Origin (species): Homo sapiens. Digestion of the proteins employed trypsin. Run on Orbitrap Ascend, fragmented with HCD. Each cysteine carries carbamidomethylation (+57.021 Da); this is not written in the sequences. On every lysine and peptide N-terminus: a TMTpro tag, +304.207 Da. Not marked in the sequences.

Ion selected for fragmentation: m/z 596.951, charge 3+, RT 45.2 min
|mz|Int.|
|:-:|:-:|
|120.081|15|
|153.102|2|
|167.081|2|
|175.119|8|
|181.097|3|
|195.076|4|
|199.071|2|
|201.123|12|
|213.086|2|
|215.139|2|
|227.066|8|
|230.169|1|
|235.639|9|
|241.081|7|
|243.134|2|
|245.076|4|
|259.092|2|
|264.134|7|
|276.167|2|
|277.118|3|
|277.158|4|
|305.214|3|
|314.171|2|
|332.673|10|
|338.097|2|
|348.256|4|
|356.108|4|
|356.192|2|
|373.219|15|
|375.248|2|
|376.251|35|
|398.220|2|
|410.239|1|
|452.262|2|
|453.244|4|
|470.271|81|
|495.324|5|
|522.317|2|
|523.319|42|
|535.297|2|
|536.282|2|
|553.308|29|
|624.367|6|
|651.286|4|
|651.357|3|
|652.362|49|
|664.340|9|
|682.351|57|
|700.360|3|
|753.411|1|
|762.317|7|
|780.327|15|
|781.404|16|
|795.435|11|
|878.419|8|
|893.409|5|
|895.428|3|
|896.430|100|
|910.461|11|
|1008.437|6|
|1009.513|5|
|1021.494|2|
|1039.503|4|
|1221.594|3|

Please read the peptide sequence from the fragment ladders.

Precursor (3+) at m/z 596.951: neutral mass 1787.831 Da.

Series: y; read from: C-terminus; start: water plus a proton (19.018):
y1 175.119: +156.101 = R
y2 276.167: +101.048 = T
y3 373.219: +97.052 = P
y4 470.271: +97.052 = P
y5 651.286: +181.015 = T(+79.97)
y6 780.327: +129.041 = E
y7 893.409: +113.082 = L/I
y8 1008.437: +115.028 = D
The gap from the last y ion to the whole peptide (MH+) is 780.40, which corresponds to a gap (residues unknown)

b series from the N-terminal end, starting value H+ (1.007):
b1 376.251: +375.244 = A with the terminal +304.21
b2 523.319: +147.068 = F
b3 652.362: +129.043 = E
b4 781.404: +129.042 = E
b5 896.430: +115.026 = D
b6 1009.513: +113.083 = L/I

The peptide assignment is AFEEDIET(+79.97)PPTR, for which the calculated mass is 1787.830 Da. The mass differences alone cannot distinguish L from I.

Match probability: 0.99
Fragment annotation:
120.081 → Imm-F
175.119 → y1
215.139 → internal-IE-CO
227.066 → internal-ED-H2O
235.639 → y4++
241.081 → internal-EE-H2O
243.134 → internal-IE
245.076 → internal-ED
259.092 → internal-EE
276.167 → y2
277.118 → internal-FE
277.158 → y5-H3PO4++
305.214 → intact tag
348.256 → a1
356.192 → y3-NH3
373.219 → y3
376.251 → b1
398.220 → y7-H3PO4++
452.262 → y4-H2O
453.244 → y4-NH3
470.271 → y4
495.324 → a2
523.319 → b2
553.308 → y5-H3PO4
624.367 → a3
651.286 → y5
652.362 → b3
682.351 → y6-H3PO4
753.411 → a4
762.317 → y6-H2O
780.327 → y6
781.404 → b4
795.435 → y7-H3PO4
878.419 → b5-H2O
893.409 → y7
896.430 → b5
910.461 → y8-H3PO4
1008.437 → y8
1009.513 → b6
1039.503 → y9-H3PO4
1221.594 → b8-H3PO4